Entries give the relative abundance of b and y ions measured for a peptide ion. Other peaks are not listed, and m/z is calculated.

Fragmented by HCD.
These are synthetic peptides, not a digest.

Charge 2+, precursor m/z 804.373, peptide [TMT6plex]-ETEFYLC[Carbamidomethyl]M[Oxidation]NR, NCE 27
> '175.1190' '390' [y1]
> '289.1619' '140' [y2]
> '359.2128' '999' [b1]
> '436.1973' '70' [y3]
> '460.2605' '280' [b2]
> '589.3031' '589' [b3]
> '596.2279' '110' [y4]
> '709.3120' '80' [y5]
> '736.3715' '460' [b4]
> '872.3753' '100' [y6]
> '899.4348' '400' [b5]
> '1012.5189' '360' [b6]
> '1019.4437' '150' [y7]
> '1148.4863' '50' [y8]
> '1172.5496' '130' [b7]
> '1249.5341' '160' [y9]
> '1319.5850' '40' [b8]
> '1433.6278' '30' [b9]

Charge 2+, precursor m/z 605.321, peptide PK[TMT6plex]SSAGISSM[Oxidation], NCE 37
> '166.0532' '959' [y1]
> '253.0853' '519' [y2]
> '340.1173' '160' [y3]
> '379.2239' '100' [b6^2]
> '455.3179' '150' [b2]
> '629.3820' '170' [b4]
> '700.4191' '230' [b5]
> '757.4406' '999' [b6]
> '870.5247' '539' [b7]
> '957.5566' '240' [b8]

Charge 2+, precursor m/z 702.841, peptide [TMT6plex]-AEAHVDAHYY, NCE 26
> '301.2073' '10' [b1]
> '345.1445' '60' [y2]
> '369.2108' '10' [b5^2]
> '426.7243' '120' [b6^2]
> '430.2499' '40' [b2]
> '462.2429' '190' [b7^2]
> '482.2034' '150' [y3]
> '501.2870' '40' [b3]
> '530.7723' '999' [b8^2]
> '553.2405' '140' [y4]
> '612.3040' '699' [b9^2]
> '638.3459' '110' [b4]
> '668.2675' '40' [y5]
> '737.4144' '110' [b5]
> '767.3359' '30' [y6]
> '852.4413' '470' [b6]
> '904.3948' '10' [y7]
> '923.4784' '440' [b7]
> '975.4319' '20' [y8]
> '1060.5374' '50' [b8]